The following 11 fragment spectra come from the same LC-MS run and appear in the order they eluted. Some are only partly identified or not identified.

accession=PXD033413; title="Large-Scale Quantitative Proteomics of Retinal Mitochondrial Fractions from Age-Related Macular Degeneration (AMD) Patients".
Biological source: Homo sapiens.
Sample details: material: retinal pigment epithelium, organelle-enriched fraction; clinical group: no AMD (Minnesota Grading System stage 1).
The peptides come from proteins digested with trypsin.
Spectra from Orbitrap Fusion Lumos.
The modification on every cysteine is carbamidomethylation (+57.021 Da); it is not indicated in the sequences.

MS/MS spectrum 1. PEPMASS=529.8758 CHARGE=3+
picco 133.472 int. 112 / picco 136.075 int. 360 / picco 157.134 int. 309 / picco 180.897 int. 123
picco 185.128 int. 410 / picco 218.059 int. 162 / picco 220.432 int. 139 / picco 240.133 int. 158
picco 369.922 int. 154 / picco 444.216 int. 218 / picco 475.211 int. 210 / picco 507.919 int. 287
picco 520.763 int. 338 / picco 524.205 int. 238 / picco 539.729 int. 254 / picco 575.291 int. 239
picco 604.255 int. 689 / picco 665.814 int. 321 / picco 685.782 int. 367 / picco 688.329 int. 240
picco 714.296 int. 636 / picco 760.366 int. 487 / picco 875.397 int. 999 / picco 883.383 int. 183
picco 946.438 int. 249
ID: CGYEEARGDQCDK (90%)
Peak labels:
475.21 → y8++
539.73 → y9++
604.26 → y10++
685.78 → y11++
714.30 → y12++
218.06 → b2+
524.21 → p-NH3+++
136.08 → Imm-Y

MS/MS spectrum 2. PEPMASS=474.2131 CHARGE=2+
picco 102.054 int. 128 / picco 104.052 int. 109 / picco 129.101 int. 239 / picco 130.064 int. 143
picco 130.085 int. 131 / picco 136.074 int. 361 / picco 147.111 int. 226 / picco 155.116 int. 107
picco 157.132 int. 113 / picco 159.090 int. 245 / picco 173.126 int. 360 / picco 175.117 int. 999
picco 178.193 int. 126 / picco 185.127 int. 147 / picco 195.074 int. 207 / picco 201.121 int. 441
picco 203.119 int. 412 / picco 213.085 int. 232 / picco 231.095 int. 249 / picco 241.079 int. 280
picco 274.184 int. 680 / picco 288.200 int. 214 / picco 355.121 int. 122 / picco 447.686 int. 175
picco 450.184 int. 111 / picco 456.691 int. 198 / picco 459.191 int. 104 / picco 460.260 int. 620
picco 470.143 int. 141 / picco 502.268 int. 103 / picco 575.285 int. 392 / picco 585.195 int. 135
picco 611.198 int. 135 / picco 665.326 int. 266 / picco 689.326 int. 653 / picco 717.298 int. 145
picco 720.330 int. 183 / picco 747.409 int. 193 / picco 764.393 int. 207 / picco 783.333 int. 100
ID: EENDWVR (99%)
Peak labels:
175.12 → y1+
274.18 → y2+
460.26 → y3+
575.29 → y4+
689.33 → y5+
241.08 → b2-H2O+
355.12 → b3-H2O+
470.14 → b4-H2O+
102.05 → a1+
231.10 → a2+
159.09 → Imm-W

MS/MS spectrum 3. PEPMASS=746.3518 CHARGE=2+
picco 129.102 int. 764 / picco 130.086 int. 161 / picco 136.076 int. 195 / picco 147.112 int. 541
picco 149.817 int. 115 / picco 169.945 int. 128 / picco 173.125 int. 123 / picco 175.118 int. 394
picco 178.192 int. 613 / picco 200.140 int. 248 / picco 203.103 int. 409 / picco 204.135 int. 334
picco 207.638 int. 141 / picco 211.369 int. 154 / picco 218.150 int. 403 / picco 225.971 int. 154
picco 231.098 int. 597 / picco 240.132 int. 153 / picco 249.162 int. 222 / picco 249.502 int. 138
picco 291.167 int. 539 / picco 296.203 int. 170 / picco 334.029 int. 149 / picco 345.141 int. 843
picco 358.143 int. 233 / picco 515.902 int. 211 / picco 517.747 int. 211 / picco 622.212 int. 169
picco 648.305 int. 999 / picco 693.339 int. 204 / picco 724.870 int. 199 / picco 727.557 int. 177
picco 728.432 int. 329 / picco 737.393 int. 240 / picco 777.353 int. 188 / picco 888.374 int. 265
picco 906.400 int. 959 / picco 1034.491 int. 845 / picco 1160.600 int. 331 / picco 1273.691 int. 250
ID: TENLKEEPMESGK (99%)
Peak labels:
147.11 → y1+
204.14 → y2+
291.17 → y3+
648.31 → y6+
777.35 → y7+
906.40 → y8+
1034.49 → y9+
517.75 → y9++
231.10 → b2+
345.14 → b3+
129.10 → y1-H2O+
130.09 → y1-NH3+
888.37 → y8-H2O+
203.10 → a2+
358.14 → EPM internal

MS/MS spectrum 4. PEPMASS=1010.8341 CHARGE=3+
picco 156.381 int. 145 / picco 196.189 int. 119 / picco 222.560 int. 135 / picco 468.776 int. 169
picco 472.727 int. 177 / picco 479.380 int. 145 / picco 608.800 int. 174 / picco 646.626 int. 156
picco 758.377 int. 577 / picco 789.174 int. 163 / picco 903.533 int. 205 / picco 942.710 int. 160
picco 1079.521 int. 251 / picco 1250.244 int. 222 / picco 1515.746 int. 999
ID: no reliable match

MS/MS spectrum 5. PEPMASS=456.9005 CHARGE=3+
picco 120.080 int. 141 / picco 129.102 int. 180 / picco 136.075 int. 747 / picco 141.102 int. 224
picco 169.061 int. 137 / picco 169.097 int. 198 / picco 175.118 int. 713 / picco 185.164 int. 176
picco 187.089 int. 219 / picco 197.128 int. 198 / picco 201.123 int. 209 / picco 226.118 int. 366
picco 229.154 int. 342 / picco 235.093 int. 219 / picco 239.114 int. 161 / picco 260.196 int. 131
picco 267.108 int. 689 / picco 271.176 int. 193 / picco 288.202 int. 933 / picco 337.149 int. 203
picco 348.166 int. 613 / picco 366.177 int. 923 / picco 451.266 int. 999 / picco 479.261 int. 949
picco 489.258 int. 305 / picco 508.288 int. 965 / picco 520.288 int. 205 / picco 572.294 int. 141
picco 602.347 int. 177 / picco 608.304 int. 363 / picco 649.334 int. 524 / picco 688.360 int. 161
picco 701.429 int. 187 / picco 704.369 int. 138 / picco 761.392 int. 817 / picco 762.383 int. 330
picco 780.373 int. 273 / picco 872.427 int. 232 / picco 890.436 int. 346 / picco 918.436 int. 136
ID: HEVLEGN(-17.03)VGYLR (75%); else something else (25%)
Peak labels:
175.12 → y1+
288.20 → y2+
451.27 → y3+
508.29 → y4+
704.37 → y6+
761.39 → y7+
890.44 → y8+
267.11 → b2+
366.18 → b3+
479.26 → b4+
608.30 → b5+
918.44 → b9+
271.18 → y2-NH3+
872.43 → y8-H2O+
348.17 → b3-H2O+
239.11 → a2+
136.08 → Imm-Y

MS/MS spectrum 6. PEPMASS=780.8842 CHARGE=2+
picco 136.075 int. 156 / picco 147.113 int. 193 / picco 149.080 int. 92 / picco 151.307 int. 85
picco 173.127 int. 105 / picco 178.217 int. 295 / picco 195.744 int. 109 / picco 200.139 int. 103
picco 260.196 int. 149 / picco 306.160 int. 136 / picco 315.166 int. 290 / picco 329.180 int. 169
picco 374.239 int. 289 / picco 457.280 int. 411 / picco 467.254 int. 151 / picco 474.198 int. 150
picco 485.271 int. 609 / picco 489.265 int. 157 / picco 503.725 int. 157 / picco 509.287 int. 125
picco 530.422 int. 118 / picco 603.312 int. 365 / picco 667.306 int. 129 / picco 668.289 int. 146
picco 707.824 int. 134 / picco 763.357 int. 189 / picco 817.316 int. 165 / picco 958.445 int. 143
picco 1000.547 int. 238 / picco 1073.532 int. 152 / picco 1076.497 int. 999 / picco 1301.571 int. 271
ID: KGEGLPNFDNN(+0.98)NIK (75%); else KGEGLPNFDNNN(+0.98)IK (20%)
Peak labels, assuming the first:
147.11 → y1+
260.20 → y2+
374.24 → y3+
489.27 → y4+
603.31 → y5+
1076.50 → y9+
315.17 → b3+
485.27 → b5+
1301.57 → b12+
474.20 → PNFD internal

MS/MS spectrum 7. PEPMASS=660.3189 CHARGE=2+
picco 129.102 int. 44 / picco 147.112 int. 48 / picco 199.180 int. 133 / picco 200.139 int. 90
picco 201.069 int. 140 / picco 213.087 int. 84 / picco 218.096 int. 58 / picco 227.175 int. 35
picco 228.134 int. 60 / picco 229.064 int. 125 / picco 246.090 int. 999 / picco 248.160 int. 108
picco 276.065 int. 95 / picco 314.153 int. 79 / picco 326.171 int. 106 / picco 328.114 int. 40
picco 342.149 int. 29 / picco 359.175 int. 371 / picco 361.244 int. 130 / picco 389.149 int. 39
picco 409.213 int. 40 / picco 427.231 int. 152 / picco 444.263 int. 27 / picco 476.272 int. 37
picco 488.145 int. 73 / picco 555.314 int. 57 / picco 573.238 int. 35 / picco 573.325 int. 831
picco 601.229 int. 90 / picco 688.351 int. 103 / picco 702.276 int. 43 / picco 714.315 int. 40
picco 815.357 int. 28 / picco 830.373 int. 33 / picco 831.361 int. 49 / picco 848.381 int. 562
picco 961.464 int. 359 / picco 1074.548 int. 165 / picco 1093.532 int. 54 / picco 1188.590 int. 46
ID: MNLICDPDLTK (99%)
Peak labels:
147.11 → y1+
248.16 → y2+
361.24 → y3+
476.27 → y4+
573.33 → y5+
688.35 → y6+
848.38 → y7+
961.46 → y8+
1074.55 → y9+
1188.59 → y10+
246.09 → b2+
359.18 → b3+
129.10 → y1-H2O+
555.31 → y5-H2O+
830.37 → y7-H2O+
831.36 → y7-NH3+
229.06 → b2-NH3+
342.15 → b3-NH3+
218.10 → a2+
199.18 → LI-CO internal
200.14 → NL-CO internal
213.09 → DP internal
227.18 → LI internal
228.13 → NL internal
276.07 → CD internal
326.17 → PDL internal
328.11 → DPD internal
389.15 → ICD internal
488.15 → CDPD internal

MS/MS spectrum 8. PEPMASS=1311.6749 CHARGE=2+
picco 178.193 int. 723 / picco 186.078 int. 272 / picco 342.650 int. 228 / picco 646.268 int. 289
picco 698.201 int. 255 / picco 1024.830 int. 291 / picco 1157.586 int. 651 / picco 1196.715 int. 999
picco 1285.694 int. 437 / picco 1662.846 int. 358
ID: ATGSPVSIFVYDVKPGAEEQTQVAK picked at isotope +1 (60%); else something else (40%)
Peak labels:
1157.59 → y11+
1285.69 → y12+
1662.85 → y15+

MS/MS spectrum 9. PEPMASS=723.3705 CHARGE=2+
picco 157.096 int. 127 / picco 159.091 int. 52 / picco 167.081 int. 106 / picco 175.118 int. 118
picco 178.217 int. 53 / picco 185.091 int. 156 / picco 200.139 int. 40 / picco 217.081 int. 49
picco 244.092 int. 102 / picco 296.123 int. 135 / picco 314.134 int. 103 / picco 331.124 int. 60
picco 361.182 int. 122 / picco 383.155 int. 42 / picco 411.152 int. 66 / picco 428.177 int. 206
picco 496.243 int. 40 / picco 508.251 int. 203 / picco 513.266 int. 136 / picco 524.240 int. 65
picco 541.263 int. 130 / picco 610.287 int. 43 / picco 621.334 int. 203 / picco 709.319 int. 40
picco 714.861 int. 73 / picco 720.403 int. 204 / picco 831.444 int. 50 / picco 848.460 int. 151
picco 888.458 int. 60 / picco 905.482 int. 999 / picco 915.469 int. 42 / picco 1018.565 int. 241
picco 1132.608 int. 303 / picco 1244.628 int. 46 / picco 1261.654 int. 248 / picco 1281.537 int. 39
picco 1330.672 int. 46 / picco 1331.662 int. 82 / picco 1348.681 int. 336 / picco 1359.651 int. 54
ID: PSENLGQVLFGER (99%)
Peak labels:
175.12 → y1+
361.18 → y3+
508.25 → y4+
621.33 → y5+
720.40 → y6+
848.46 → y7+
905.48 → y8+
1018.57 → y9+
1132.61 → y10+
1261.65 → y11+
1348.68 → y12+
185.09 → b2+
314.13 → b3+
428.18 → b4+
541.26 → b5+
888.46 → y8-NH3+
1244.63 → y11-NH3+
1330.67 → y12-H2O+
1331.66 → y12-NH3+
167.08 → b2-H2O+
296.12 → b3-H2O+
411.15 → b4-NH3+
709.32 → b7-NH3+
157.10 → a2+
513.27 → a5+
714.86 → p-NH3++
217.08 → SE internal
244.09 → EN internal
331.12 → SEN internal

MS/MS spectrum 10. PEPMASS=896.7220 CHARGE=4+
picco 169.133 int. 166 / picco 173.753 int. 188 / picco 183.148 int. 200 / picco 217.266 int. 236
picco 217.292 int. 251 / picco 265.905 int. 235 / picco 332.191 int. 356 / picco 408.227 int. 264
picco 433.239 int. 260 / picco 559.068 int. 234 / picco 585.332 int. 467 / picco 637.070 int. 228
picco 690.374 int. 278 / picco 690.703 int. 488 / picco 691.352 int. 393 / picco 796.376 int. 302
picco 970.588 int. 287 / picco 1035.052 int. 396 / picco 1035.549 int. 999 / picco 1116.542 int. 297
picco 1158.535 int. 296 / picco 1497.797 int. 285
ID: SPQLHGAPLGGTPTLSPPLCSPNGYLGSLKPGVQGK picked at isotope +1 (60%); else something else (40%)
Peak labels:
332.19 → y3+
585.33 → y6+
1035.05 → y20++
690.37 → y20+++
691.35 → b7+
408.23 → b4-H2O+
1497.80 → b16-NH3+
690.70 → y20+++ M+1
1035.55 → y20++ M+1

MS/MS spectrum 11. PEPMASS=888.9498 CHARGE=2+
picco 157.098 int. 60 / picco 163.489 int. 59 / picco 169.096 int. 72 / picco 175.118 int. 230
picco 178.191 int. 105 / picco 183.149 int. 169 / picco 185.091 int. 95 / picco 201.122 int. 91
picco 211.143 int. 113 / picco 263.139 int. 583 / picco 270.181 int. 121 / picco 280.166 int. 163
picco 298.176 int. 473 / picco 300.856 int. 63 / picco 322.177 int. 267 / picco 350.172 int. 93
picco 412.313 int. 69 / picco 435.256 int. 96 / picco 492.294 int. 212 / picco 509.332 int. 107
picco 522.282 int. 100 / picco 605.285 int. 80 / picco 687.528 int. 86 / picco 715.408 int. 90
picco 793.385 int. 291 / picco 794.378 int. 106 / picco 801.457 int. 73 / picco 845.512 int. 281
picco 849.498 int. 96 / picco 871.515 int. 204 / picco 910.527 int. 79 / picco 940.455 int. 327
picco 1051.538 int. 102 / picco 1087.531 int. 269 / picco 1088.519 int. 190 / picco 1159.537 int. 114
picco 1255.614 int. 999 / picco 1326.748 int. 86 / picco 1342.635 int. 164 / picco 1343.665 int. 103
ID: (-18.01)-ELPLSPAFFGEDGIFR (75%); else something else (25%)
Peak labels:
175.12 → y1+
492.29 → y4+
793.39 → y7+
940.46 → y8+
1087.53 → y9+
1255.61 → y11+
322.18 → b3+
435.26 → b4+
1342.64 → b13+
157.10 → SP-CO internal
169.10 → PA internal
183.15 → LP-CO internal
185.09 → SP internal
201.12 → LS internal
211.14 → LP internal
280.17 → PLS-H2O internal
298.18 → PLS internal